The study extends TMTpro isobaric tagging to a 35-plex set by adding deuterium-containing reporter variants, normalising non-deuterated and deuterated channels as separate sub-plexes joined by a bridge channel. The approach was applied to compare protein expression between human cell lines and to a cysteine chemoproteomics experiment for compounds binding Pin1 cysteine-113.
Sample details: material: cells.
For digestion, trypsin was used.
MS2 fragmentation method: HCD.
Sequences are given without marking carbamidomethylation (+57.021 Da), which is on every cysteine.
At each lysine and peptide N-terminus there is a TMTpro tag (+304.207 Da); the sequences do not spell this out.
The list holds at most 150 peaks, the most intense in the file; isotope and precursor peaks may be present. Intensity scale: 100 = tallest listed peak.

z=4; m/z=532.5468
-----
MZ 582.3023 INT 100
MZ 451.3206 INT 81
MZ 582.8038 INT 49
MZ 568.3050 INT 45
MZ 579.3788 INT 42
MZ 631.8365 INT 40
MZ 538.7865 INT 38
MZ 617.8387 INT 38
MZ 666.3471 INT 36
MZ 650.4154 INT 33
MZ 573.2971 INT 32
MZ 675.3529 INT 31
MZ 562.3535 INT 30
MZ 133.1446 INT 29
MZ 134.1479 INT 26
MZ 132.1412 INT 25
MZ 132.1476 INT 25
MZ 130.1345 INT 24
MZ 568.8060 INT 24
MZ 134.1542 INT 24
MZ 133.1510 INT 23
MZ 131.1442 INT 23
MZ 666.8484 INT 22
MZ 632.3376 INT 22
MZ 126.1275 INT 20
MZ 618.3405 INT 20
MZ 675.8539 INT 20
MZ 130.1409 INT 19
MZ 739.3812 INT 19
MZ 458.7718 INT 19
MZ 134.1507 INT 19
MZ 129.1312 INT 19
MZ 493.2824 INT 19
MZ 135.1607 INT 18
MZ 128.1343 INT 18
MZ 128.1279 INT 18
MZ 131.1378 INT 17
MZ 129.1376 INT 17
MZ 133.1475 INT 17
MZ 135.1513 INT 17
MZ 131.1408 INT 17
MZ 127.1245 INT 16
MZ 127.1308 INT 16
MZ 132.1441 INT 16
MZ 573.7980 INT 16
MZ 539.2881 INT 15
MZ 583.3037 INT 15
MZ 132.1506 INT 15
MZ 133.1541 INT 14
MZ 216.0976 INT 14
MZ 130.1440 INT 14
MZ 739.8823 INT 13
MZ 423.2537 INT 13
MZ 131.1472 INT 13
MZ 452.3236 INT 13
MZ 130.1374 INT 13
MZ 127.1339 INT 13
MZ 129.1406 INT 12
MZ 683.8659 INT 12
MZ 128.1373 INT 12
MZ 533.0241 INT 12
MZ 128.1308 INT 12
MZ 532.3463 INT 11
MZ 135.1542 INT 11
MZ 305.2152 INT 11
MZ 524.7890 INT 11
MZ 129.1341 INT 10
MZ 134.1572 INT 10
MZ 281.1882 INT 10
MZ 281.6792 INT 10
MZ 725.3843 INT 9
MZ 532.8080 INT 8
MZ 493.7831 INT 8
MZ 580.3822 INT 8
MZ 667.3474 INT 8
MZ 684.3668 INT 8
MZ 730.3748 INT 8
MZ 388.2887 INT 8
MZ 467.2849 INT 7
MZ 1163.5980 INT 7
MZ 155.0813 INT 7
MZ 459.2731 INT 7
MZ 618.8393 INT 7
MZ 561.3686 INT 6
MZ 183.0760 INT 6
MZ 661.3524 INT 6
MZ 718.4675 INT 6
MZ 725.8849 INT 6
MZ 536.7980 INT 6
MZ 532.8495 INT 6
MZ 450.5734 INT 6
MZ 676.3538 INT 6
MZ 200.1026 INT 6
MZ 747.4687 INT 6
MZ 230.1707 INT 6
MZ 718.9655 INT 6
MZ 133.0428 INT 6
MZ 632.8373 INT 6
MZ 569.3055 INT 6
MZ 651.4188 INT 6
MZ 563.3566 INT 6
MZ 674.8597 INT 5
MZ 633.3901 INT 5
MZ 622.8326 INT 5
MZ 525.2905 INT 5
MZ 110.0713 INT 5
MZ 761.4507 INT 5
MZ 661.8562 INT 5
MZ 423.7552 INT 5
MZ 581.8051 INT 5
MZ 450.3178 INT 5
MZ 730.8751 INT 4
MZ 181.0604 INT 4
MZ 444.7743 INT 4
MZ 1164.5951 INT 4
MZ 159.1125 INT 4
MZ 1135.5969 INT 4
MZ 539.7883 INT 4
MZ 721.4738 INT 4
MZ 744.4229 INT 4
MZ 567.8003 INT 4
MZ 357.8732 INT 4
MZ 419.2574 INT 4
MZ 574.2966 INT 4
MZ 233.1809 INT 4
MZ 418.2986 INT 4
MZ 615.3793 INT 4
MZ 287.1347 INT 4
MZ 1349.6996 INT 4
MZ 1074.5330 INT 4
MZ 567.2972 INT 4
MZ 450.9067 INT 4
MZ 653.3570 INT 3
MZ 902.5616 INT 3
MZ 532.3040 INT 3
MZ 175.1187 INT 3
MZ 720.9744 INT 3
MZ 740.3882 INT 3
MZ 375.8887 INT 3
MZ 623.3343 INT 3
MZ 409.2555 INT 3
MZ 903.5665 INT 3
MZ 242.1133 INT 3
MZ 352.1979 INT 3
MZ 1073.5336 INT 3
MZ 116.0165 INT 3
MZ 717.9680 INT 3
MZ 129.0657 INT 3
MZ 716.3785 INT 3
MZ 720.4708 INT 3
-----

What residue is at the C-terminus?
Lysine (K).

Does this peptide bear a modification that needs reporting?
No, there is none to report.

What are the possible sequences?
MRPGVACSVSQAQK - very strong, 99%

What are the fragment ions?
reporter ion (126.1275) | reporter ion (127.1245) | reporter ion (127.1308) | reporter ion (127.1339) | reporter ion (128.1279) | reporter ion (128.1308) | reporter ion (128.1343) | reporter ion (128.1373) | reporter ion (129.1312) | reporter ion (129.1341) | reporter ion (129.1376) | reporter ion (129.1406) | reporter ion (130.1345) | reporter ion (130.1374) | reporter ion (130.1409) | reporter ion (130.1440) | reporter ion (131.1378) | reporter ion (131.1408) | reporter ion (131.1442) | reporter ion (131.1472) | reporter ion (132.1412) | reporter ion (132.1441) | reporter ion (132.1476) | reporter ion (132.1506) | immonium C(cam) (133.0428) | reporter ion (133.1446) | reporter ion (133.1475) | reporter ion (133.1510) | reporter ion (133.1541) | reporter ion (134.1479) | reporter ion (134.1507) | reporter ion (134.1542) | reporter ion (134.1572) | reporter ion (135.1513) | reporter ion (135.1542) | reporter ion (135.1607) | internal-PG (155.0813) | internal-QA (200.1026) | internal-SQ (216.0976) | y2-NH3 2+ (281.6792) | internal-SQA (287.1347) | cleaved tag (305.2152) | b5 2+ (423.2537) | b5 2+ iso1 (423.7552) | y1 (451.3206) | y1 iso1 (452.3236) | b6 2+ (458.7718) | b6 2+ iso1 (459.2731) | b7 2+ (538.7865) | b7 2+ iso1 (539.2881) | b7 2+ iso2 (539.7883) | y2-H2O (561.3686) | y2-NH3 (562.3535) | y2-NH3 iso1 (563.3566) | b8-H2O 2+ (573.2971) | b8-H2O 2+ iso1 (573.7980) | b8-H2O 2+ iso2 (574.2966) | y2 (579.3788) | y2 iso1 (580.3822) | b8 2+ (582.3023) | b8 2+ iso1 (582.8038) | b8 2+ iso2 (583.3037) | b9-H2O 2+ (622.8326) | b9-H2O 2+ iso1 (623.3343) | b9 2+ (631.8365) | b9 2+ iso1 (632.3376) | b9 2+ iso2 (632.8373) | y3-NH3 (633.3901) | y3 (650.4154) | y3 iso1 (651.4188) | b10-H2O 2+ (666.3471) | b10-H2O 2+ iso1 (666.8484) | b10-H2O 2+ iso2 (667.3474) | b10 2+ (675.3529) | b10 2+ iso1 (675.8539) | b10 2+ iso2 (676.3538) | b11-H2O 2+ (730.3748) | b11-H2O 2+ iso1 (730.8751) | b11 2+ (739.3812) | b11 2+ iso1 (739.8823) | b11 2+ iso2 (740.3882) | y4-NH3 (761.4507) | a8 (1135.5969) | b8 (1163.5980) | b8 iso1 (1164.5951) | b10 (1349.6996)

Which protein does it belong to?
Large ribosomal subunit protein uL6 (RPL9, P32969), residues 128 to 141.

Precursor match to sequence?
The calculated m/z comes out at 532.5469, for an error of -0.2 ppm.

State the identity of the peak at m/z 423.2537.
It is b5 2+ at m/z 423.2537: the first 5 residues (MRPGV), charge 2+.